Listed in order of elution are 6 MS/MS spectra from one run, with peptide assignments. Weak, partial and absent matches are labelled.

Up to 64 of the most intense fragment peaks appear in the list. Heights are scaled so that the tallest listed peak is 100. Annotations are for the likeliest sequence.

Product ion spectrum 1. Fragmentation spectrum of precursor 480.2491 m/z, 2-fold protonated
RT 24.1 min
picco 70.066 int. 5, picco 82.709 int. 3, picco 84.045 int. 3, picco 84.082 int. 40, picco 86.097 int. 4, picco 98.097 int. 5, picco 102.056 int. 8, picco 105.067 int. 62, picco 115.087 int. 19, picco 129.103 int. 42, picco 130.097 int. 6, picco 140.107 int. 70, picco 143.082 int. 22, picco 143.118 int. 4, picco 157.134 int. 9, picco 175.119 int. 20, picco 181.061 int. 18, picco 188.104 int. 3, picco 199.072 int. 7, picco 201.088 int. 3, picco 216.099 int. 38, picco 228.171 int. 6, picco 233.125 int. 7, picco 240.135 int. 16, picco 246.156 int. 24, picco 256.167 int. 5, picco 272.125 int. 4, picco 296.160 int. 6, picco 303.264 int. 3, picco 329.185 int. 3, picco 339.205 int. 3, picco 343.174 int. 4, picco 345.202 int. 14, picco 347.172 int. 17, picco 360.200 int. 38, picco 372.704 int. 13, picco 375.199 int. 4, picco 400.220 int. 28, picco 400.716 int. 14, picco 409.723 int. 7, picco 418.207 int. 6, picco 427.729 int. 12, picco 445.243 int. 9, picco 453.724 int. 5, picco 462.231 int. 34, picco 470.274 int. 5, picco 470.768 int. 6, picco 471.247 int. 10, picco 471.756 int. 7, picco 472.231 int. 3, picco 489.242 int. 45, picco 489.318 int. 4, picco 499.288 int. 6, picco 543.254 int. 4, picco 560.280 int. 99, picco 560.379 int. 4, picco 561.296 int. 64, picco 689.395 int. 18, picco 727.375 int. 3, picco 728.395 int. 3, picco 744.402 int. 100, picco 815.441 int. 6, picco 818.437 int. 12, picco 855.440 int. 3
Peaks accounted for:
- y1 +R, 175.119
- y3 +GQ, 360.200
- y4 +E, 489.242
- y5 +A, 560.280
- y6 +K[Propionyl], 744.402
- y6(2+), 372.704
- b2 +SQ, 216.099
- b3 +K[Propionyl], 400.220
- y3-NH3, 343.174
- y5-NH3, 543.254
- y6-NH3, 727.375
- y7-NH3, 855.440
- y7-H2O(2+), 427.729
- b2-NH3, 199.072
- a2, 188.104
- internal AE, 201.088
- internal K[Propionyl]A-CO, 228.171
- internal K[Propionyl]A, 256.167
- immonium E-H2O, 84.045
- immonium E, 102.056
Best candidate: SQK[Propionyl]AEGQR, highly likely, 90%
Theoretical neutral mass: 958.4832 Da; Backbone bonds with an ion: 5 of 7

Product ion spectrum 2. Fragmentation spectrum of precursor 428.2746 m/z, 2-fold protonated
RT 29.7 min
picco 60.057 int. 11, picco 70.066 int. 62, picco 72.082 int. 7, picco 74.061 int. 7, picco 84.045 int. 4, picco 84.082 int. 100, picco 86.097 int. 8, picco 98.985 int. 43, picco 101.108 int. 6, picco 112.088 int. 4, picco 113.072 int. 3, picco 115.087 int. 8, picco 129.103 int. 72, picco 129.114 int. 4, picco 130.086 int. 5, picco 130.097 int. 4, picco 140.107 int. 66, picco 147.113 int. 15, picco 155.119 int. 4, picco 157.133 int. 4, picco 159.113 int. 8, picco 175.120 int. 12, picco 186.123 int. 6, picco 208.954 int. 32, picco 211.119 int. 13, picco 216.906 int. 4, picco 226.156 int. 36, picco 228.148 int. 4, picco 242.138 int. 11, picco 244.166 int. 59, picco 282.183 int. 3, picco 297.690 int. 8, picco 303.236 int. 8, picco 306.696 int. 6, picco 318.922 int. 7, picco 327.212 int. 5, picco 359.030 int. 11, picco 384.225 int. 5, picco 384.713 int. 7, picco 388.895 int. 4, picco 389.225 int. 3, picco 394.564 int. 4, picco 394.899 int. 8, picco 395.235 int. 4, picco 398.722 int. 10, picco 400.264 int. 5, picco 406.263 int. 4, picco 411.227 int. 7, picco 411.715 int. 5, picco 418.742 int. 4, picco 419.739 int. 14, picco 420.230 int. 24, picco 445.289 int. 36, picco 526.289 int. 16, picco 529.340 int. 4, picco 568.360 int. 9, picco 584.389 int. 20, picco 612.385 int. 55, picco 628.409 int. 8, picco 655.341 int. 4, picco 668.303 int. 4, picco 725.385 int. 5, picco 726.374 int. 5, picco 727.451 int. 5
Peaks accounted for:
- y1 +K, 147.113
- y2 +P, 244.166
- y4 +TK[Propionyl], 529.340
- y5 +V, 628.409
- b2 +AR, 228.148
- b3 +V, 327.212
- b5 +TK[Propionyl], 612.385
- b5(2+), 306.696
- y1-H2O, 129.103
- y1-NH3, 130.086
- y2-H2O, 226.156
- b2-NH3, 211.119
- b4-NH3, 411.227
- b5-H2O(2+), 297.690
- a5, 584.389
- immonium P, 70.066
- immonium V, 72.082
- immonium T, 74.061
- immonium K-NH3, 84.082
- immonium K, 101.108
- immonium R-NH3, 112.088
- immonium R, 129.114
Best candidate: ARVTK[Propionyl]PK, highly likely, 90%
Theoretical neutral mass: 854.5338 Da; Backbone bonds with an ion: 4 of 6

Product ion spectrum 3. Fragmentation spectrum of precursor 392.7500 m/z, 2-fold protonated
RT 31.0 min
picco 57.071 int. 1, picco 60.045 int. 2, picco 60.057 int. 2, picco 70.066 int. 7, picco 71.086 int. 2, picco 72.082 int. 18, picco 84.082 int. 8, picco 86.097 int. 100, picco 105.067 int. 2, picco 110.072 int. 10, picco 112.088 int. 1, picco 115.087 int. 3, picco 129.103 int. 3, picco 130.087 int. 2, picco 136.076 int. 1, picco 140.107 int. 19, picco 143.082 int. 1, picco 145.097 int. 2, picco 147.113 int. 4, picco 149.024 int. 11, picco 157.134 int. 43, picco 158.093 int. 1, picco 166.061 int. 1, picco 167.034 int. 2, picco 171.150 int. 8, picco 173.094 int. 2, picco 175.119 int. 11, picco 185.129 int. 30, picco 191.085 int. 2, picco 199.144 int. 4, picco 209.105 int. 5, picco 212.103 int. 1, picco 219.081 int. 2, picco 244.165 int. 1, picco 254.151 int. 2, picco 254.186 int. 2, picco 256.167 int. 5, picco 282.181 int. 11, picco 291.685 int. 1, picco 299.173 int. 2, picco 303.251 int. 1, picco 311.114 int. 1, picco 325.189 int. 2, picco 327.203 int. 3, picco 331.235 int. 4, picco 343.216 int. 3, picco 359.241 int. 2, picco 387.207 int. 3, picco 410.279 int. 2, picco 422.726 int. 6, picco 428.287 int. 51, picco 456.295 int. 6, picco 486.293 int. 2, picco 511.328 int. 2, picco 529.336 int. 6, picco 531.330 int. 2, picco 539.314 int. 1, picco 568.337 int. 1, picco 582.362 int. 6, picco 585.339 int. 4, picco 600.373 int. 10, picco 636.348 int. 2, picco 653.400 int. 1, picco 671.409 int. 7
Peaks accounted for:
- y1 +K, 147.113
- y2 +K[Propionyl], 331.235
- y3 +P, 428.287
- y4 +T, 529.336
- y5 +A, 600.373
- y6 +A, 671.409
- b2 +LA, 185.129
- b3 +A, 256.167
- y1-H2O, 129.103
- y1-NH3, 130.087
- y3-H2O, 410.279
- y4-H2O, 511.328
- y5-H2O, 582.362
- y5-H2O(2+), 291.685
- y6-H2O, 653.400
- y6-H2O(2+), 327.203
- a2, 157.134
- internal AA-CO, 115.087
- internal AA, 143.082
- internal AT-CO, 145.097
- internal AT, 173.094
- internal PK[Propionyl]-CO, 254.186
- internal PK[Propionyl], 282.181
- immonium P, 70.066
- immonium K-NH3, 84.082
- immonium L/I, 86.097
Best candidate: LAATPK[Propionyl]K, highly likely, 90%
Theoretical neutral mass: 783.4854 Da; Backbone bonds with an ion: 6 of 6

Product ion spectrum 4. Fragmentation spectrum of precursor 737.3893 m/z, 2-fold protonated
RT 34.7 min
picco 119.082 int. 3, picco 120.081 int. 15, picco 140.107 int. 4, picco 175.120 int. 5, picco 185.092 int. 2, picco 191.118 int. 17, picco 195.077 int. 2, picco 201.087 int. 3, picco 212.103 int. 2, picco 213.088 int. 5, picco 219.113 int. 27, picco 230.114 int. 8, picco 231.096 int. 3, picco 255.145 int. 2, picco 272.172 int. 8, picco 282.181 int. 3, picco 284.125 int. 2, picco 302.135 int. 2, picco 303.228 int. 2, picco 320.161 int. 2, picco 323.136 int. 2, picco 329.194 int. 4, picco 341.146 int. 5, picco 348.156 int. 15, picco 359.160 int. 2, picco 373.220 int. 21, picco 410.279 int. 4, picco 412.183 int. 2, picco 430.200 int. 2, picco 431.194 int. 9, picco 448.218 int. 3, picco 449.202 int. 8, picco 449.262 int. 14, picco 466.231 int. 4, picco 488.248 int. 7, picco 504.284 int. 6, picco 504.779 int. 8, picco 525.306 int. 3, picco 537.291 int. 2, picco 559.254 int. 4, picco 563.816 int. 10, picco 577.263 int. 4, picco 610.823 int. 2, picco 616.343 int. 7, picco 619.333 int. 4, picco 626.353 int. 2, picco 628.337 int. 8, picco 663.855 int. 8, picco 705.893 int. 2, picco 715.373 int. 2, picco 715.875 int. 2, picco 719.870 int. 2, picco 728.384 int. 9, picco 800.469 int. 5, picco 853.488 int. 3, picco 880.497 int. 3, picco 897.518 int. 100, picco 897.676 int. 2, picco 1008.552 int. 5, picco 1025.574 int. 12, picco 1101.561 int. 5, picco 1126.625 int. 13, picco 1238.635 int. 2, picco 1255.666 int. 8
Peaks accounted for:
- y1 +R, 175.120
- y2 +P, 272.172
- y3 +T, 373.220
- y4 +D, 488.248
- y5 +K, 616.343
- y6 +K[Propionyl], 800.469
- y7 +P, 897.518
- y7(2+), 449.262
- y8 +Q, 1025.574
- y9 +T, 1126.625
- y9(2+), 563.816
- y10 +E, 1255.666
- y10(2+), 628.337
- y11(2+) +A, 663.855
- b2 +FA, 219.113
- b3 +E, 348.156
- b4 +T, 449.202
- b5 +Q, 577.263
- b9, 1101.561
- y2-NH3, 255.145
- y7-NH3, 880.497
- y8-NH3, 1008.552
- y8-H2O(2+), 504.284
- y8-NH3(2+), 504.779
- y10-NH3, 1238.635
- y10-H2O(2+), 619.333
- b4-H2O, 431.194
- b5-H2O, 559.254
- a2, 191.118
- a3, 320.161
- precursor-H2O(2+), 728.384
- internal AE, 201.087
- internal TQ-H2O, 212.103
- internal ET-H2O, 213.088
- internal TQ, 230.114
- internal ET, 231.096
- internal PK[Propionyl], 282.181
- internal AET-H2O, 284.125
- internal AET, 302.135
- internal ETQ-H2O, 341.146
- internal ETQ, 359.160
- internal PK[Propionyl]K, 410.279
- internal PK[Propionyl]KD, 525.306
- internal PK[Propionyl]KDT, 626.353
- immonium F, 120.081
Best candidate: FAETQPK[Propionyl]KDTPR, highly likely, 90%
Theoretical neutral mass: 1472.7623 Da; Backbone bonds with an ion: 11 of 11

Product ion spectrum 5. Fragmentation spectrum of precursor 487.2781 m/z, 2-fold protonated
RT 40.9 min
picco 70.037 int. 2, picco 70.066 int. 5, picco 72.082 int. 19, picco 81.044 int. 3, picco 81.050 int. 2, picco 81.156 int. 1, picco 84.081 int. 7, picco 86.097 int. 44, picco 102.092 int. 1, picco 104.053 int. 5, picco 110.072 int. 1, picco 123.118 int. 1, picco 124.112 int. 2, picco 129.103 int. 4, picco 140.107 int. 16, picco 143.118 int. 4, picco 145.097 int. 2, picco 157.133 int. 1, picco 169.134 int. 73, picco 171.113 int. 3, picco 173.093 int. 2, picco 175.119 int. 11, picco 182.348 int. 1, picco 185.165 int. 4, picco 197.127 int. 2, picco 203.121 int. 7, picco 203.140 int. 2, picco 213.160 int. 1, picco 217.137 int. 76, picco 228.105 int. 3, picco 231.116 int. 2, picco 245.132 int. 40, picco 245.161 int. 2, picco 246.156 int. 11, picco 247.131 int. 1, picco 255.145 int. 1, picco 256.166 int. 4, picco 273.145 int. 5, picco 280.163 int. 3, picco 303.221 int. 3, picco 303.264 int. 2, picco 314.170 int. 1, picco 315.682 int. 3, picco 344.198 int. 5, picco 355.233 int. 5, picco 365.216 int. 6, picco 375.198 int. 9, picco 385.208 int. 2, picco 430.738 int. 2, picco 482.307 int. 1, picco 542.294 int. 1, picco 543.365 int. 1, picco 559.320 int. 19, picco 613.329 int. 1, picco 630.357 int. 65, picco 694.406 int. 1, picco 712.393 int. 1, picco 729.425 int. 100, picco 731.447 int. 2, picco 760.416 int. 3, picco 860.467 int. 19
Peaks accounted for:
- y1 +R, 175.119
- y2 +A, 246.156
- y3 +E, 375.198
- y4 +K[Propionyl], 559.320
- y4(2+), 280.163
- y5 +A, 630.357
- y5(2+), 315.682
- y6 +V, 729.425
- y6(2+), 365.216
- y7 +M, 860.467
- y7(2+), 430.738
- b2 +LM, 245.132
- b3 +V, 344.198
- y4-NH3, 542.294
- y5-NH3, 613.329
- y6-NH3, 712.393
- a2, 217.137
- internal VA-CO, 143.118
- internal VA, 171.113
- internal MV-CO, 203.121
- internal MV, 231.116
- internal AK[Propionyl], 256.166
- internal K[Propionyl]E, 314.170
- internal VAK[Propionyl], 355.233
- internal AK[Propionyl]E, 385.208
- immonium V, 72.082
- immonium L/I, 86.097
- immonium M, 104.053
Best candidate: LMVAK[Propionyl]EAR, highly likely, 90%
Theoretical neutral mass: 972.5426 Da; Backbone bonds with an ion: 7 of 7

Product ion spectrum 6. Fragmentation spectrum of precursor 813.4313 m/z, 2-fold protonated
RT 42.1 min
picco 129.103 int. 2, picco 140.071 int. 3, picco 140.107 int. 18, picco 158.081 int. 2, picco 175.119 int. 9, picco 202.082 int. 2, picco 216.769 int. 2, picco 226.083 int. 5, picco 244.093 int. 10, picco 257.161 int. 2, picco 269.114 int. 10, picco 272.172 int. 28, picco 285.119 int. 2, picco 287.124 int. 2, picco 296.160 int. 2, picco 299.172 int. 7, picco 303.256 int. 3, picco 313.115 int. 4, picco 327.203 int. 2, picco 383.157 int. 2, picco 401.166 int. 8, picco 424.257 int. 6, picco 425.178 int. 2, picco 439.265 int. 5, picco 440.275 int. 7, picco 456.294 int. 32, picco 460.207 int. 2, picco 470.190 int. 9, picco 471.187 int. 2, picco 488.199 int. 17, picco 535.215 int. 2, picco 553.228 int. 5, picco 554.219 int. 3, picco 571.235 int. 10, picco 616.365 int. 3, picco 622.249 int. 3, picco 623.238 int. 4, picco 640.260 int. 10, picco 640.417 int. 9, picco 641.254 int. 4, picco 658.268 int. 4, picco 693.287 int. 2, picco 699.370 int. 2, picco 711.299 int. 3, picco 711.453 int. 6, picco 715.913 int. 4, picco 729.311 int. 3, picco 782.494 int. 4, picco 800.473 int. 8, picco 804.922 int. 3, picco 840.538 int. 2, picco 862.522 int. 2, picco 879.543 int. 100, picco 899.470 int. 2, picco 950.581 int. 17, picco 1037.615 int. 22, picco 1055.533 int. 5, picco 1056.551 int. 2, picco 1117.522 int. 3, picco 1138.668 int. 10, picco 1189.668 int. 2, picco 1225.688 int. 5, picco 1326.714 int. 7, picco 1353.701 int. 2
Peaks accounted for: nothing assigned
Best candidate: no peptide assigned

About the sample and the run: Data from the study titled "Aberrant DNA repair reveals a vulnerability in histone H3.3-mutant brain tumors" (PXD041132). Sample organism: Homo sapiens. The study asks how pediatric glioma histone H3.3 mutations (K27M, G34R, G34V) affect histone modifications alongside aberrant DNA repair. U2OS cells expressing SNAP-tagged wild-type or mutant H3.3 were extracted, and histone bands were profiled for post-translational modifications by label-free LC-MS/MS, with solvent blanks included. Experimental condition: strain: U2OS; material: cells (histone gel bands from total extract). Protease used: trypsin. Spectra were recorded on Q Exactive HF using HCD fragmentation.